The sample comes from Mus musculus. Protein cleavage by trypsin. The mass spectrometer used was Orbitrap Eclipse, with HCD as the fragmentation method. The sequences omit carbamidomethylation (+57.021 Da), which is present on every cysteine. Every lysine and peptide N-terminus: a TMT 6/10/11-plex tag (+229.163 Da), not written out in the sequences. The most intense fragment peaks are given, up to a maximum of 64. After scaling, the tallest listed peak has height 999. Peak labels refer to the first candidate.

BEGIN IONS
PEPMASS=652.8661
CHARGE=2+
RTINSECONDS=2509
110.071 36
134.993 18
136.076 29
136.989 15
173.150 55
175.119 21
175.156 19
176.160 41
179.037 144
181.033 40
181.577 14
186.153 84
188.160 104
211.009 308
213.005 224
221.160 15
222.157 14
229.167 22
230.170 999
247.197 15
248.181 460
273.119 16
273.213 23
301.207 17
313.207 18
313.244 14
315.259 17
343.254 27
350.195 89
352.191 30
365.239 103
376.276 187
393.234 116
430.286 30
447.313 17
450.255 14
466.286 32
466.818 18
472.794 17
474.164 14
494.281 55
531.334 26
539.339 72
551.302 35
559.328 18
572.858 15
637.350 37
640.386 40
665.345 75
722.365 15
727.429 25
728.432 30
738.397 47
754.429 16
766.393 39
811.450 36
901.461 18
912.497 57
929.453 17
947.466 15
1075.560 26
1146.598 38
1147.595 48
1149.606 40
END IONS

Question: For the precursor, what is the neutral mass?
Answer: 1303.718 Da. Working: subtract the proton mass 1.00728 from the m/z, then multiply by 2.

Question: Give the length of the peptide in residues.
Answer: 7 residues long.

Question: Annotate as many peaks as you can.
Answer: 376.276 is y1+ +K, 539.339 is y2+ +Y, 640.386 is y3+ +T, 754.429 is y4+ +N, 811.450 is y5+ +G, 912.497 is y6+ +T, 393.234 is b1+ +Y, 494.281 is b2+ +T, 551.302 is b3+ +G, 665.345 is b4+ +N, 766.393 is b5+ +T, 929.453 is b6+ +Y, 365.239 is a1+, 466.286 is a2+, 637.350 is a4+, 738.397 is a5+, 901.461 is a6+, 273.119 is int TGN, 136.076 is immonium Y, 230.170 is tag ion

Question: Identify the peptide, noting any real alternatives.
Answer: YTGNTYK
Estimated probability: 99%
Not ruled out: none